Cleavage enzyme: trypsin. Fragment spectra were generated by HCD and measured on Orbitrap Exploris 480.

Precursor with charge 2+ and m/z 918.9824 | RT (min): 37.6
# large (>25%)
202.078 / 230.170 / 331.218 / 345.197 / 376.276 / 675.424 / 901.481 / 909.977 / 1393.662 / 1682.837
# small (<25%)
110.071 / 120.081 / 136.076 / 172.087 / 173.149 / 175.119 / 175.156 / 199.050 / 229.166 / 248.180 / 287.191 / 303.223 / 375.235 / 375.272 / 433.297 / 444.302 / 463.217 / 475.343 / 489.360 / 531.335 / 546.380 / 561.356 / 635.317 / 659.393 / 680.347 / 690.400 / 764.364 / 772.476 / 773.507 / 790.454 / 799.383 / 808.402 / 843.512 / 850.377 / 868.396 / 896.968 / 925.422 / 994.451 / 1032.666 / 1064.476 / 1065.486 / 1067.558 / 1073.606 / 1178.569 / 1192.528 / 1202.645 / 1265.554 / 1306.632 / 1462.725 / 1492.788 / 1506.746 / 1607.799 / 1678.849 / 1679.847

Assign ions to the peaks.
  175.12 y1
  375.24 y3
  635.32 y5
  764.36 y6
  994.45 y8
  1065.49 y9
  1178.57 y10
  1306.63 y11
  1393.66 y12
  1506.75 y13
  331.22 b1
  444.30 b2
  531.34 b3
  659.39 b4
  772.48 b5
  843.51 b6
  1073.61 b8
  1202.65 b9
  1462.73 b11
  303.22 a1
  909.98 precursor-H2O^2+
  230.17 cleaved tag

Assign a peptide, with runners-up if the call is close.
(tmt)-TLSQLATEEMELSR
Match confidence: 0.99

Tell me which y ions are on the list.
y1, y3, y5, y6, y8, y9, y10, y11, y12 and y13.

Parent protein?
Cysteine desulfurase (EG352_15795, A0AAD0YXX3, Chryseobacterium indologenes), residues 59 to 72 (not unique: other genes encoding it, 4).